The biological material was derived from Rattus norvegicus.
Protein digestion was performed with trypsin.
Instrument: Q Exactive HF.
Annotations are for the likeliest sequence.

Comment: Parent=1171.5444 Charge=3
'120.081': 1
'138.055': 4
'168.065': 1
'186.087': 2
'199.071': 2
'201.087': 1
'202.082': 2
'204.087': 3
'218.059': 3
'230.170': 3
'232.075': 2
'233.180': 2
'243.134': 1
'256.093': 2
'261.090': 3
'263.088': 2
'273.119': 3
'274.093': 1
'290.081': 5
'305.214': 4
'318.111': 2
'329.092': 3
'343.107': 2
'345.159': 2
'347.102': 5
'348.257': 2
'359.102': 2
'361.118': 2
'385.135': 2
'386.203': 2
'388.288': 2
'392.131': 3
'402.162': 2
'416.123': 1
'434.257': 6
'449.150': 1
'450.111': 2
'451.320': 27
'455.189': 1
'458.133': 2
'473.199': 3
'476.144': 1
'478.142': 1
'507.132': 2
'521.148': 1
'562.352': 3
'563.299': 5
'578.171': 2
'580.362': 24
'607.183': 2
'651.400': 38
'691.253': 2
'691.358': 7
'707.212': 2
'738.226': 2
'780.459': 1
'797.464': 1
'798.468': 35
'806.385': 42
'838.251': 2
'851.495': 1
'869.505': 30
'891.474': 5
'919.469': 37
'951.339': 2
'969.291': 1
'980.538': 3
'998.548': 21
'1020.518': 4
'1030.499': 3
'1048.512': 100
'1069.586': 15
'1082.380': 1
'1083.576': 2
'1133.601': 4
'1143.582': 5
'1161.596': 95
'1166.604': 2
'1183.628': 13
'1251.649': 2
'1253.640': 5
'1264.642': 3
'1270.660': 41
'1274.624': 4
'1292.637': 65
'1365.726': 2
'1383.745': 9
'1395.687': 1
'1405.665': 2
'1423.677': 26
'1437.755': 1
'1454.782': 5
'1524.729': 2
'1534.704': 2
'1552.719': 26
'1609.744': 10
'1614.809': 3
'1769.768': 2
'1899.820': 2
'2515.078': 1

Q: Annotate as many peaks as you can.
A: y_1 +K[TMTpro] 451.32, y_2 +E 580.36, y_3 +A 651.40, y_4 +F 798.47, y_5 +A 869.51, y_6 +E 998.55, y_7 +A 1069.59, y_8 +N 1183.63, y_9 +S 1270.66, y_10 +I 1383.75, y_11 +A 1454.78, y_12 +C[Carbamidomethyl] 1614.81, b_1 +[TMTpro]-E 434.26, b_2 +E 563.30, b_3 +Q 691.36, b_4 +D 806.39, b_5 +I 919.47, b_6 +E 1048.51, b_7 +I 1161.60, b_8 +M 1292.64, b_9 +M 1423.68, b_10 +E 1552.72, b_11 +G 1609.74, b_12 +C[Carbamidomethyl] 1769.77, b_19 2515.08, y_2-H2O 562.35, y_4-H2O 780.46, y_5-H2O 851.50, y_6-H2O 980.54, y_8-NH3 1166.60, y_9-NH3 1253.64, y_10-H2O 1365.73, y_11-NH3 1437.76, b_6-H2O 1030.50, b_7-H2O 1143.58, b_8-H2O 1274.62, b_9-H2O 1405.67, b_10-H2O 1534.70, a_5 891.47, a_6 1020.52, a_7 1133.60, a_8 1264.64, a_9 1395.69, a_10 1524.73, internal NA 186.09, internal AE 201.09, internal SN 202.08, internal GC[Carbamidomethyl] 218.06, internal C[Carbamidomethyl]A 232.08, internal IE 243.13, internal ME 261.09, internal MM 263.09, internal SNA 273.12, internal C[Carbamidomethyl]E 290.08, internal MEG 318.11, internal EGC[Carbamidomethyl]-H2O 329.09, internal EC[Carbamidomethyl]A-H2O 343.11, internal C[Carbamidomethyl]AI 345.16, internal EGC[Carbamidomethyl] 347.10, internal EC[Carbamidomethyl]A 361.12, internal AISN 386.20, internal MME 392.13, internal SNAE 402.16, internal MMEG 449.15, internal C[Carbamidomethyl]EC[Carbamidomethyl] 450.11, internal EGC[Carbamidomethyl]E 476.14, internal MEGC[Carbamidomethyl] 478.14, internal GC[Carbamidomethyl]EC[Carbamidomethyl] 507.13, internal C[Carbamidomethyl]EC[Carbamidomethyl]A 521.15, imm F 120.08, whole tag 305.21

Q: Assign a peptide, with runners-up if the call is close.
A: {"[TMTpro]-EEQDIEIMMEGC[Carbamidomethyl]EC[Carbamidomethyl]AISNAEAFAEK[TMTpro]": "99%"}

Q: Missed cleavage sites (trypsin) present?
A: No site was missed.

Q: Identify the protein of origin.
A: Exocyst complex component 1 (Exoc1, A0A8I5ZLJ5), residues 174 to 198.

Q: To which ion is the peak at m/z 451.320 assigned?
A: m/z: 451.320 | Ion: y_1 | Description: the last residue (K), charge 1+

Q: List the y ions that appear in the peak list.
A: y1, y2, y3, y4, y5, y6, y7, y8, y9, y10, y11 and y12.